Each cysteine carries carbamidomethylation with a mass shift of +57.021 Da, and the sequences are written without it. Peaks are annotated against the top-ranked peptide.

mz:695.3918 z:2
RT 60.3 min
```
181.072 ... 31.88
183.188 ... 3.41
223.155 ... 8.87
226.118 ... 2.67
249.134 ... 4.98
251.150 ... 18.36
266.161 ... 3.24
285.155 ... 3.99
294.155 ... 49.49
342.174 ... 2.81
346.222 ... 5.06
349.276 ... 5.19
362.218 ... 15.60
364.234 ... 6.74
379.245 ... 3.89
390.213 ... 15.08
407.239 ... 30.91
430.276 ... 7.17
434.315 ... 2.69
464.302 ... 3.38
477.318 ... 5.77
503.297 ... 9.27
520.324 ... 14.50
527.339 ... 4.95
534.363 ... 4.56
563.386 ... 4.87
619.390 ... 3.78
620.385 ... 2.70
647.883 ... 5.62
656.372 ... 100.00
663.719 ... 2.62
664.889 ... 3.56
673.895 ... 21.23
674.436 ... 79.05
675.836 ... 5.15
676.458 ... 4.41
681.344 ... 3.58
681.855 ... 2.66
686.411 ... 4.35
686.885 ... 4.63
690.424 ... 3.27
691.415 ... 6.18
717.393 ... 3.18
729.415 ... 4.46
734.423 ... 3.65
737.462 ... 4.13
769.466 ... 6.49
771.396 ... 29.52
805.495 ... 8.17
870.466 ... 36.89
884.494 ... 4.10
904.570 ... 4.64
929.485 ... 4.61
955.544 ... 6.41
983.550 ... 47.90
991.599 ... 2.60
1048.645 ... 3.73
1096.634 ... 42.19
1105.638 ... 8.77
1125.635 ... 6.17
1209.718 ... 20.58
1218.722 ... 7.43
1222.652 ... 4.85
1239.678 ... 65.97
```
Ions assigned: 430.276 y4, 656.372 y6, 771.396 y7, 870.466 y8, 983.550 y9, 1096.634 y10, 1209.718 y11, 181.072 b1, 294.155 b2, 407.239 b3, 520.324 b4, 619.390 b5, 734.423 b6, 266.161 a2, 379.245 a3, 686.885 parent-NH3²⁺
Proposed sequence: [+43.0058]-HLLLVDPEGVVR
How sure: very high, 99%
Mass error: -6.1 ppm; Matched intensity: 51%; Cleavages seen: 7 of 11; Measured neutral mass: 1388.769 Da

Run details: Organism: Homo sapiens. Recorded for this sample: strain: BT-474; material: cultured breast cancer cells; extract: full proteome, hydrophilic strong anion exchange fractionation; fraction: 10. Proteolytic enzyme: trypsin. Note that fragmentation was by HCD.